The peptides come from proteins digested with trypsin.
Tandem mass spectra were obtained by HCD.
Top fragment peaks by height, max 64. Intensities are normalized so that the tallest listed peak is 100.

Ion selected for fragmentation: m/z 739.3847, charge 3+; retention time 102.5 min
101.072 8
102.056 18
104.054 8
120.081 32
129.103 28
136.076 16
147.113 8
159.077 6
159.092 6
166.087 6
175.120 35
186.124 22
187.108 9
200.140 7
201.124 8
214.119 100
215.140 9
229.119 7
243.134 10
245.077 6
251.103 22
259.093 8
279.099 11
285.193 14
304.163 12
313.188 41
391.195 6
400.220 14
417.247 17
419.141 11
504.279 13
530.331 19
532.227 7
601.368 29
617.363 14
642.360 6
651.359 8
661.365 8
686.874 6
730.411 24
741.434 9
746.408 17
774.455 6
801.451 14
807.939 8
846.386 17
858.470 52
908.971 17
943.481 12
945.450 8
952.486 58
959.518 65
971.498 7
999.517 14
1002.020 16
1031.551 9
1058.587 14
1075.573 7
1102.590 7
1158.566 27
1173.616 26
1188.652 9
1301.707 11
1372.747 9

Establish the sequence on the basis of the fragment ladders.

Precursor neutral mass is 2215.132 Da (m/z 739.3847, charge state 3+).

The y ladder begins at 19.018 (water plus a proton) and is read from the C-terminus:
y1 175.120: +156.102 = R
y2 304.163: +129.043 = E
y3 417.247: +113.084 = L/I
y4 530.331: +113.084 = L/I
y5 601.368: +71.037 = A
y6 730.411: +129.043 = E
y7 801.451: +71.040 = A
y8 858.470: +57.019 = G
y9 959.518: +101.048 = T
y10 1058.587: +99.069 = V
y11 1173.616: +115.029 = D
y12 1301.707: +128.091 = K
y13 1372.747: +71.040 = A
Intact peptide (MH+) less the final y ion: 843.39 = a gap that this step does not resolve

b-ion series, N-terminus onward, starting at 1.007 (a proton):
b2 214.119: +213.112 = a gap, perhaps G + R, or N + V
b3 313.188: +99.069 = V
b4 400.220: +87.032 = S
b 1158.566: +758.346 = a gap that this step does not resolve

Across the two ladders, b 400.220 to the complement of y 1372.747: 444.18 = a gap that this step does not resolve

That gives [213.112 Da]VS[444.18 Da]AKDVTGAEALLER; these steps do not settle the rest. I and L are not distinguished.

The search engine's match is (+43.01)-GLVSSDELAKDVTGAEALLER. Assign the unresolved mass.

213.112: (+43.01)-GL, 213.111 by calculation
444.18: SDEL, 444.186 by calculation
The peptide's calculated mass is 2215.133 Da.

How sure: near certain, 99%
Labelled peaks: imm(E) (102.056) | int(TG) (159.077) | y1 (175.120) | a2 (186.124) | int(VS) (187.108) | int(AK) (200.140) | int(VT) (201.124) | b2 (214.119) | int(EL-CO) (215.140) | int(EL) (243.134) | int(DE) (245.077) | a3 (285.193) | y2 (304.163) | b3 (313.188) | b4 (400.220) | y3 (417.247) | int(SSDE) (419.141) | y4 (530.331) | y5 (601.368) | y12²⁺ (651.359) | y13²⁺ (686.874) | y6 (730.411) | y7 (801.451) | y15²⁺ (807.939) | y8 (858.470) | y17²⁺ (908.971) | y18-H2O²⁺ (943.481) | y18²⁺ (952.486) | y9 (959.518) | y19²⁺ (1002.020) | y10 (1058.587) | b11 (1158.566) | y11 (1173.616) | y12 (1301.707) | y13 (1372.747)